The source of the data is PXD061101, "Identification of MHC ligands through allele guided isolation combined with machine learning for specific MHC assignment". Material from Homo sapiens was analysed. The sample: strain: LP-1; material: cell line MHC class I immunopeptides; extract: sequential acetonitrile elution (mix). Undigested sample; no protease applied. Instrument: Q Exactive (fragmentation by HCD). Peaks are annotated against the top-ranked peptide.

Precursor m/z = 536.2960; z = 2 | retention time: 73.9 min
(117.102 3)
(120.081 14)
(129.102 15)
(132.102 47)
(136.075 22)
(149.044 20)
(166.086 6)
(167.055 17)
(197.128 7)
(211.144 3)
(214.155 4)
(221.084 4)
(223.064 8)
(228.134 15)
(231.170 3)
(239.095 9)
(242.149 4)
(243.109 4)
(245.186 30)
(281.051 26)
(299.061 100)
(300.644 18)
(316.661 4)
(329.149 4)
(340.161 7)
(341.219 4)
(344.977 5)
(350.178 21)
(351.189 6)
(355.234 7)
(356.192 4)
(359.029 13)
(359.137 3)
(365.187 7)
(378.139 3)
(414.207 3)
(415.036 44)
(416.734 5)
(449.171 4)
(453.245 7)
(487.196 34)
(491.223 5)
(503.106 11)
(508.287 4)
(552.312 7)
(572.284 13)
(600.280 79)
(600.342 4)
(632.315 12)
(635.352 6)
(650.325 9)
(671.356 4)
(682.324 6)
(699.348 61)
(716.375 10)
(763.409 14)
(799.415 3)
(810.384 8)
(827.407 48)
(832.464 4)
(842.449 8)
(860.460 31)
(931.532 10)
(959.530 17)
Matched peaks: 132.102 = y(1) | 245.186 = y(2) | 359.137 = b(3) | 487.196 = b(4) | 600.280 = b(5) | 699.348 = b(6) | 827.407 = b(7) | 355.234 = y(3)-H2O | 635.352 = b(6)-CH4SO | 682.324 = b(6)-NH3 | 763.409 = b(7)-CH4SO | 810.384 = b(7)-NH3 | 572.284 = a(5) | 671.356 = a(6) | 799.415 = a(7) | 340.161 = PNQ internal | 341.219 = QIV internal | 356.192 = NQI internal | 453.245 = PNQI internal | 552.312 = PNQIV internal
Assignment: M[+15.9949]PNQIVQIL (very strong, 99%)
Explained intensity: 42%; Bonds covered: 6 of 8; Protein: RNA 5'-monophosphate methyltransferase (BCDIN3D, Q7Z5W3); Species: Homo sapiens; Precursor neutral mass: 1070.577 Da; Order not shown by the fragments: M1-N3